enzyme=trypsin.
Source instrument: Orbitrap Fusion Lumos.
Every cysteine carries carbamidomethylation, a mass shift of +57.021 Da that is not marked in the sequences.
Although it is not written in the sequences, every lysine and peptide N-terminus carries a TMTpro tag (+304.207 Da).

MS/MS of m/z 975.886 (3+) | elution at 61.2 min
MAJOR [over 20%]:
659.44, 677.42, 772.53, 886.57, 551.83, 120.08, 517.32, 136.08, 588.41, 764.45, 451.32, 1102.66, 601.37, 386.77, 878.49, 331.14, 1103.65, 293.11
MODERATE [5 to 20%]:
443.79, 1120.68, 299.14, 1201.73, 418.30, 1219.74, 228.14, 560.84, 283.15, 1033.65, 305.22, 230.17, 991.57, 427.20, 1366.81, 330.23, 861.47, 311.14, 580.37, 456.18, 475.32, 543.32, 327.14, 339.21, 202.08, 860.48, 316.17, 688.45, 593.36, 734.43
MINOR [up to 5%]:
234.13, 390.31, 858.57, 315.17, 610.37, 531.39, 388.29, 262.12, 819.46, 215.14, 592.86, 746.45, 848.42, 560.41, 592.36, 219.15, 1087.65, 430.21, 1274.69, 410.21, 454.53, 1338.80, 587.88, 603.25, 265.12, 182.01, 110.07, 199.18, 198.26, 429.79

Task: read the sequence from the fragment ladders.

A precursor at m/z 975.886 with charge 3+ means a neutral mass of 2924.636 Da.

We read the y series from the C-terminus, starting from water plus a proton (19.018):
y1 451.32: +432.30 = K(+304.21)
y2 580.37: +129.05 = E
y3 677.42: +97.05 = P
y4 764.45: +87.03 = S
y5 878.49: +114.04 = N
y6 991.57: +113.08 = L/I
Subtracting the last y ion from MH+: 1934.07 = residues left unassigned

b series, N-terminal end first, starting from the mass of a proton (1.007):
b1 418.30: +417.29 = L/I with the terminal +304.21
b2 475.32: +57.02 = G
b3 588.41: +113.09 = L/I
b4 659.44: +71.03 = A
b5 772.53: +113.09 = L/I
b6 886.57: +114.04 = N
b7 1033.65: +147.08 = F
b8 1120.68: +87.03 = S
b9 1219.74: +99.06 = V
b10 1366.81: +147.07 = F

b 1366.81 plus y 991.57 differs from the neutral mass plus two protons by 568.27 = residues left unassigned

Result: LGLALNFSVF{568.27}LNSPEK, incomplete where a mass is shown. I and L are not distinguished.

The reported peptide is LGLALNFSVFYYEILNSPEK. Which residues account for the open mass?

YYEI weighs 568.253, for the gap of 568.27.
The peptide's calculated mass is 2924.618 Da.

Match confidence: 0.99
Assigned peaks: {"120.08": "imm. F", "136.08": "imm. Y", "202.08": "int NS", "228.14": "int LN", "234.13": "int NF-CO", "262.12": "int NF", "283.15": "int FY-CO", "293.11": "int YE", "299.14": "int YY-CO", "305.22": "intact tag", "311.14": "int FY", "315.17": "int LNS", "327.14": "int YY", "339.21": "y3++", "390.31": "a1+", "410.21": "int VFY", "418.30": "b1+", "451.32": "y1+", "456.18": "int YYE", "475.32": "b2+", "560.41": "a3+", "580.37": "y2+", "588.41": "b3+", "603.25": "int FYYE", "659.44": "b4+", "677.42": "y3+", "746.45": "y4-H2O+", "764.45": "y4+", "772.53": "b5+", "860.48": "y5-H2O+", "861.47": "y5-NH3+", "878.49": "y5+", "886.57": "b6+", "991.57": "y6+", "1033.65": "b7+", "1087.65": "y7-NH3+", "1102.66": "b8-H2O+", "1103.65": "b8-NH3+", "1120.68": "b8+", "1201.73": "b9-H2O+", "1219.74": "b9+", "1366.81": "b10+"}